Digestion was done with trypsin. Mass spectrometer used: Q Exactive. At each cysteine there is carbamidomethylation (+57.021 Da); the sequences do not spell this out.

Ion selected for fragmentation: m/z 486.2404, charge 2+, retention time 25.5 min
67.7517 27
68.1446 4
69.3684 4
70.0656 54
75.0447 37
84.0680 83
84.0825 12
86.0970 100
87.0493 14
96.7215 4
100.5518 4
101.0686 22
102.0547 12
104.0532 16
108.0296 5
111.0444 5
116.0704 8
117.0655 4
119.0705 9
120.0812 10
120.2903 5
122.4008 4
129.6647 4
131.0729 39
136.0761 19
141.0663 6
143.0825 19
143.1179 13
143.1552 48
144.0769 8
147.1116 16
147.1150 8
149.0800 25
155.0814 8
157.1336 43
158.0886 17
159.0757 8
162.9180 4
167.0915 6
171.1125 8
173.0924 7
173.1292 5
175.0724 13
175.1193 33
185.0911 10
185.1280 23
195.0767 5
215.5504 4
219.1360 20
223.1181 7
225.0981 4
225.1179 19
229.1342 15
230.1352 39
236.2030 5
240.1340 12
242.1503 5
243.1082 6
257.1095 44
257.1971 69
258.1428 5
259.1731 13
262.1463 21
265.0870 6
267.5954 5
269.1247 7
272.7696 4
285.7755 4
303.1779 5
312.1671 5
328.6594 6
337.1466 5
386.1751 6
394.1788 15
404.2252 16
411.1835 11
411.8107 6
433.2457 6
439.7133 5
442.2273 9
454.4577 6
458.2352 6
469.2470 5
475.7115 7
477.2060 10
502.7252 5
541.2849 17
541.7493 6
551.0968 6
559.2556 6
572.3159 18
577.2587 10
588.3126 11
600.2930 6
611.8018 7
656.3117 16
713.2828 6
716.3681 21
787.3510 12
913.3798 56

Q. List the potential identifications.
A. ALMDHTGAR
Reliability: confident

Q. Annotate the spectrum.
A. imm(L/I) = 86.0970; imm(M) = 104.0532; a2 = 157.1336; y1 = 175.1193; b2 = 185.1280; y3 = 303.1779; y6++ = 328.6594; y7++ = 394.1788; y4 = 404.2252; y5 = 541.2849; y6 = 656.3117; y7 = 787.3510

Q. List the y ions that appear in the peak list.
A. y1, y3, y4, y5, y6 and y7.